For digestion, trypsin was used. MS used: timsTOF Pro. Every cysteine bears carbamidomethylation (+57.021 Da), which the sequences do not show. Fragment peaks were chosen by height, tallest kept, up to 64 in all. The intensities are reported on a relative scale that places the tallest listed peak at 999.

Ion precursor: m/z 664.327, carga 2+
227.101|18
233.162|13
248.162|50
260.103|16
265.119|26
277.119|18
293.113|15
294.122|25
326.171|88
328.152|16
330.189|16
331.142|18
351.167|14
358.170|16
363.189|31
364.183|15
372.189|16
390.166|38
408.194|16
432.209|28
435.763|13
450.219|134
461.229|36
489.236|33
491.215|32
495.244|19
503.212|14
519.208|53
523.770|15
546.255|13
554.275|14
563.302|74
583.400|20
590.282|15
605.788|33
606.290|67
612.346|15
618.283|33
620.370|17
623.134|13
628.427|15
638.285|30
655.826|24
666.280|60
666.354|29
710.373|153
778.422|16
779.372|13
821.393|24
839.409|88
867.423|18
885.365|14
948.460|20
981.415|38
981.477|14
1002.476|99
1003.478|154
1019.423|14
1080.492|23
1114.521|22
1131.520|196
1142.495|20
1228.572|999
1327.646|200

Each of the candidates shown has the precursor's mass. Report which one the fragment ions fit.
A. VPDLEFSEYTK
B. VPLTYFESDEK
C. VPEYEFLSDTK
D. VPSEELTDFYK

Candidate C, VPEYEFLSDTK.

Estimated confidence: confident
Marked peaks:
y10: 1228.572
precursor: 1327.646
y9: 1131.520
y6: 710.373
y4: 450.219
y8: 1002.476
y7: 839.409
b3: 326.171
y5: 563.302
int(PEYEF): 666.280
int(PEYE): 519.208
y2: 248.162
int(PEY): 390.166
y10-18^2: 605.788
b4: 489.236
b5: 618.283
y3: 363.189
y4-18: 432.209
int(EY-28): 265.119
y7-18: 821.393
b9: 1080.492
int(EF): 277.119
int(PE): 227.101
a5: 590.282
int(EY): 293.113